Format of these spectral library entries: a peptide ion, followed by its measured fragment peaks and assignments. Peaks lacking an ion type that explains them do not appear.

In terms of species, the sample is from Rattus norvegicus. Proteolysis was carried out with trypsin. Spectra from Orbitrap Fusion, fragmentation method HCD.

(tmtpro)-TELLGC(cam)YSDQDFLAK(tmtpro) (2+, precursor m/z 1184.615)
120.081:12 (immonium F);
136.076:15 (immonium Y);
235.108:5 (internal DF-CO);
263.103:6 (internal DF);
305.215:44 (tag ion);
378.267:7 (a1);
406.262:39 (b1);
451.320:100 (y1);
507.310:11 (a2);
517.294:6 (b2-H2O);
522.357:59 (y2);
535.305:63 (b2);
620.393:16 (a3);
635.441:28 (y3);
648.389:63 (b3);
733.478:10 (a4);
761.473:37 (b4);
782.509:28 (y4);
818.494:18 (b5);
897.536:9 (y5);
950.529:9 (a6);
978.523:17 (b6);
1008.566:8 (y6-NH3);
1025.594:11 (y6);
1141.588:5 (b7);
1227.651:6 (y8);
1343.645:10 (b9);
1586.729:5 (b11)
Probability: 0.90

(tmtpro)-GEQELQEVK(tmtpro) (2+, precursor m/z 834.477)
240.098:5 (internal EQ-H2O);
258.108:10 (internal EQ);
305.214:34 (tag ion);
353.182:6 (internal QEL-H2O);
362.236:19 (b1);
371.193:6 (internal QEL);
451.320:100 (y1);
463.283:14 (a2);
491.278:39 (b2);
550.388:52 (y2);
591.342:12 (a3);
619.337:29 (b3);
661.420:7 (y3-H2O);
679.431:21 (y3);
720.384:17 (a4);
748.379:74 (b4);
789.479:5 (y4-H2O);
790.462:8 (y4-NH3);
807.489:25 (y4);
825.469:9 (p-H2O++);
861.463:44 (b5);
920.572:19 (y5);
961.526:12 (a6);
989.522:51 (b6);
1049.614:10 (y6);
1090.566:5 (a7);
1118.564:65 (b7);
1177.675:7 (y7);
1217.632:31 (b8)
Probability: 0.99

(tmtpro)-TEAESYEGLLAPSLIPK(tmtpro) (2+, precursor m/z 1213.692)
136.076:2 (immonium Y);
167.082:2 (internal PS-H2O);
185.092:3 (internal PS);
238.119:1 (internal APS-H2O);
256.129:1 (internal APS);
280.166:5 (internal PSL-H2O);
298.176:6 (internal PSL);
305.214:8 (tag ion);
350.135:1 (internal YEG);
369.213:1 (internal LAPS);
378.267:1 (a1);
406.262:6 (b1);
411.260:2 (internal PSLI);
451.320:10 (y1);
507.309:1 (a2);
535.305:9 (b2);
548.373:100 (y2);
578.347:2 (a3);
606.342:7 (b3);
661.457:7 (y3);
707.389:3 (a4);
735.384:13 (b4);
774.541:1 (y4);
794.422:1 (a5);
804.406:4 (b5-H2O);
822.417:11 (b5);
957.485:3 (a6);
958.626:10 (y6);
967.469:3 (b6-H2O);
985.480:5 (b6);
1029.662:2 (y7);
1114.523:9 (b7);
1153.534:1 (b8-H2O);
1171.544:17 (b8);
1256.633:5 (a9);
1266.617:1 (b9-H2O);
1284.628:15 (b9);
1379.704:1 (b10-H2O);
1397.712:10 (b10);
1468.749:7 (b11)
Probability: 0.99

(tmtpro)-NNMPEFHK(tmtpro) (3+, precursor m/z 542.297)
120.081:24 (immonium F);
199.108:8 (internal PE-CO);
227.103:20 (internal PE);
257.140:6 (internal FH-CO);
285.135:10 (internal FH);
294.693:44 (y2++);
305.215:18 (tag ion);
368.227:10 (y3++);
374.171:5 (internal PEF);
391.262:2 (a1);
419.258:27 (b1);
423.744:2 (y4-H2O++);
451.320:76 (y1);
481.275:8 (y5++);
505.306:16 (a2);
511.230:2 (internal PEFH);
533.300:100 (b2);
570.368:2 (y2-H2O);
588.379:34 (y2);
636.346:19 (a3);
664.341:47 (b3);
735.447:11 (y3);
761.393:2 (b4);
846.480:2 (y4-H2O);
862.441:6 (a5);
864.490:3 (y4);
873.409:3 (b5-NH3);
890.436:18 (b5);
961.542:13 (y5);
1009.509:4 (a6);
1037.504:6 (b6)
Probability: 0.99